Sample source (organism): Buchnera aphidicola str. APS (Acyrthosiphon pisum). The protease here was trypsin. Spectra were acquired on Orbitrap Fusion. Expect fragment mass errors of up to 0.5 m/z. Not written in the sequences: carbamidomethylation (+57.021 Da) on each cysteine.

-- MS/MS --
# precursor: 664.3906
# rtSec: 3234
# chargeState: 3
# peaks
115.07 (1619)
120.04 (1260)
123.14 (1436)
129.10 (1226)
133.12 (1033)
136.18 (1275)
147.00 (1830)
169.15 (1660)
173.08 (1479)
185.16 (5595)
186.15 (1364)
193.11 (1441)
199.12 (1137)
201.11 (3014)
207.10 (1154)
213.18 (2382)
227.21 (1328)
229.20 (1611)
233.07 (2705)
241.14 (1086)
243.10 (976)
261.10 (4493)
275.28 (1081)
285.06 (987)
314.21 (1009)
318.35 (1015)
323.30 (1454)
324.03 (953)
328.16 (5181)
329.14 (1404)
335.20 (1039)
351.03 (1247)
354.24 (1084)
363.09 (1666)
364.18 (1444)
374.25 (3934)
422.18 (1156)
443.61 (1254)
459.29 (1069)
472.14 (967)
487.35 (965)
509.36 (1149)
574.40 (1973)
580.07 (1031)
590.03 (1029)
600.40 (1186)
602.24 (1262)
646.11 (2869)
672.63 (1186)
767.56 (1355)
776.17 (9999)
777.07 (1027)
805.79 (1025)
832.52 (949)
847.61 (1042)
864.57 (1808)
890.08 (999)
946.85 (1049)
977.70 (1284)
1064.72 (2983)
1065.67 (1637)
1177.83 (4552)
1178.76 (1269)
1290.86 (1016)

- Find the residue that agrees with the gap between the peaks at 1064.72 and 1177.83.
  Spacing 113.11 -> leucine or isoleucine (L/I), residue mass 113.08.

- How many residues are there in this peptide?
  17 residues in total.

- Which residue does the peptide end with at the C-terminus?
  K, that is, lysine.

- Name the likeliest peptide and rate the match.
  - VLDIPYLLSIQLNSFKK, 99%

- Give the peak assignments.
  F immonium	120.04
y1-H2O	129.10
Y immonium	136.18
y1	147.00
a2	185.16
b2	213.18
y2	275.28
b3	328.16
y3	422.18
y4	509.36
y11++	646.11
y13++	776.17
y14++	832.52
y7-NH3	847.61
y7	864.57
y15++	890.08
y16++	946.85
y8	977.70
y9	1064.72
y9 M+1	1065.67
y10	1177.83
y10 M+1	1178.76
y11	1290.86

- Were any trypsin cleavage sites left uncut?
  Yes, 1: after K16.

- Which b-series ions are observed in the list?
  b2 and b3.